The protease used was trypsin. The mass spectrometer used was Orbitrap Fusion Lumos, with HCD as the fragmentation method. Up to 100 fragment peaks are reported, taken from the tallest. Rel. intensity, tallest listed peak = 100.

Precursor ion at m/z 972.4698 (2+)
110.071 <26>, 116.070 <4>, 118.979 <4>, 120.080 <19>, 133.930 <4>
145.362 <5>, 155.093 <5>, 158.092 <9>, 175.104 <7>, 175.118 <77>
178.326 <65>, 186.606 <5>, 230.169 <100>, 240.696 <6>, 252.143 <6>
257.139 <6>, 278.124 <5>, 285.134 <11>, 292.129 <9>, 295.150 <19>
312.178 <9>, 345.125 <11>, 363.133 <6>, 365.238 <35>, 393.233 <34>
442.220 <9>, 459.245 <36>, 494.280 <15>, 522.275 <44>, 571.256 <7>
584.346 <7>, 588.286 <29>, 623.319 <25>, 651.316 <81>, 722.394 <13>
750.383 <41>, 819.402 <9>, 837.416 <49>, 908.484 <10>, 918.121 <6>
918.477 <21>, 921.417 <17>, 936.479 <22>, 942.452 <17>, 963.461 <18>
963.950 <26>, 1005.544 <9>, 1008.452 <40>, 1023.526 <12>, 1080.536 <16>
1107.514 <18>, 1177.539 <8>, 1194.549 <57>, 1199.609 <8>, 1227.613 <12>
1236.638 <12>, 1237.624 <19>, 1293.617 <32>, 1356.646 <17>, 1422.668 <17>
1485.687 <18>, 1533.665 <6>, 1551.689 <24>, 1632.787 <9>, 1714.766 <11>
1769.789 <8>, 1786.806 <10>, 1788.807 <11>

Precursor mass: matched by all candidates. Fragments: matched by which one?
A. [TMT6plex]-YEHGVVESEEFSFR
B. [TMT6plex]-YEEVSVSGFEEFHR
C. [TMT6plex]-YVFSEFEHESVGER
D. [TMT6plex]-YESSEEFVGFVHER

Answer: B
In terms of matched b and y ions, the counts are 6 for A, 22 for B, 4 for C and 6 for D.

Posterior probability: 99%
Marked peaks: y1 = 175.12 | y2 = 312.18 | y3 = 459.25 | y4 = 588.29 | y7 = 921.42 | y8 = 1008.45 | y9 = 1107.51 | y10 = 1194.55 | y11 = 1293.62 | y12 = 1422.67 | y13 = 1551.69 | b1 = 393.23 | b2 = 522.28 | b3 = 651.32 | b4 = 750.38 | b5 = 837.42 | b6 = 936.48 | b7 = 1023.53 | b8 = 1080.54 | b9 = 1227.61 | b10 = 1356.65 | b11 = 1485.69 | y1-NH3 = 158.09 | y2-NH3 = 295.15 | y3-NH3 = 442.22 | y4-NH3 = 571.26 | b5-H2O = 819.40 | b6-H2O = 918.48 | a1 = 365.24 | a2 = 494.28 | a3 = 623.32 | a4 = 722.39 | a6 = 908.48 | a9 = 1199.61 | prec-H2O++ = 963.46 | prec-NH3++ = 963.95 | internal FH-CO = 257.14 | internal FH = 285.13 | internal SGF = 292.13 | H immonium = 110.07 | F immonium = 120.08 | intact tag = 230.17